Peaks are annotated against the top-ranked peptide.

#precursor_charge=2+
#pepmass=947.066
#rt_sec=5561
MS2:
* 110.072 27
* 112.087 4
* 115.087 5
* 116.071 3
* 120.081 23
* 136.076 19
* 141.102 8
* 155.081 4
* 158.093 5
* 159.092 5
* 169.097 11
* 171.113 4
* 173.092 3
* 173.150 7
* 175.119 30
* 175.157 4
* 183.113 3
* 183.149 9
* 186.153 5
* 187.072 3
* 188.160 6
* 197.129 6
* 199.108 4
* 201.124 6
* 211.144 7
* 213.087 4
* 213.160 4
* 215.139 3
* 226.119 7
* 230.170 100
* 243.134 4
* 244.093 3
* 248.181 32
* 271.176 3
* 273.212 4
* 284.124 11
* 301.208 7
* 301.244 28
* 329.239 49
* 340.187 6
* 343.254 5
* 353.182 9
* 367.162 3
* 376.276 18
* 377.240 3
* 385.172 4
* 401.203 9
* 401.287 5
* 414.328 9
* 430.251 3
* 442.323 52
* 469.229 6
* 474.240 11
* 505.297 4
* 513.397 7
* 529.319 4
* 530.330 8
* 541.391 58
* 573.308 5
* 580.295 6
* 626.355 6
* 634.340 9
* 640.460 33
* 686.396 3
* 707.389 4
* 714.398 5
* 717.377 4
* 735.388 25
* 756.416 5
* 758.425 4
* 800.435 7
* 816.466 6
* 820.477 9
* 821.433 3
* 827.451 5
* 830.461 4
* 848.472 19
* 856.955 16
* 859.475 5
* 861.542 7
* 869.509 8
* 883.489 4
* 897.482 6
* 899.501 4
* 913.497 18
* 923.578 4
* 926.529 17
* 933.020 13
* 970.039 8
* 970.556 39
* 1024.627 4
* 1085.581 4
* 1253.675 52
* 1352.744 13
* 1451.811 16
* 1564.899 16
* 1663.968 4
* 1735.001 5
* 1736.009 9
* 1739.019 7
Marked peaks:
mz,ion
175.119,y1
401.287,y3
530.330,y4
869.509,y7
970.556,y8
1085.581,y9
1253.675,y11
1352.744,y12
1451.811,y13
1564.899,y14
329.239,b1
442.323,b2
541.391,b3
640.460,b4
923.578,b7
1024.627,b8
158.093,y1-NH3
271.176,y2-NH3
301.244,a1
414.328,a2
513.397,a3
284.124,int(PAD)
340.187,int(PIE)
385.172,int(PADT)
469.229,int(PIEE)
112.087,Imm-R-NH3
230.170,whole tag
Peptide candidates:
1. [TMT6plex]-VIVVPADTPIEEILR, secure
Modifications: a TMT 6/10/11-plex tag on the N-terminus; Monoisotopic mass: 1892.1186 Da; Matched intensity: 51%; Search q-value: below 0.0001; Precursor neutral mass: 1892.117 Da; Residues the ladder does not order: P5-A6, P9-E11

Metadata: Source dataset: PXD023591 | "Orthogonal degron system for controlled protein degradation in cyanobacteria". This sample is of Synechococcus elongatus PCC 7942 = FACHB-805 origin. Acetone precipitation, TFE-assisted reduction/alkylation, trypsin/LysC digestion, C18 StageTip cleanup, TMT labelling and pooling; nanoLC C18 125-min gradient on Q Exactive HF-X, top-15 HCD DDA. The sample: strain: PCC 7942; method: TMT labelling, nanoLC-MS/MS Q Exactive HF-X, HCD DDA; mixed conditions: uninduced, 2 h induced, 4 h induced degron system (3 replicates each). Digestion protease: trypsin.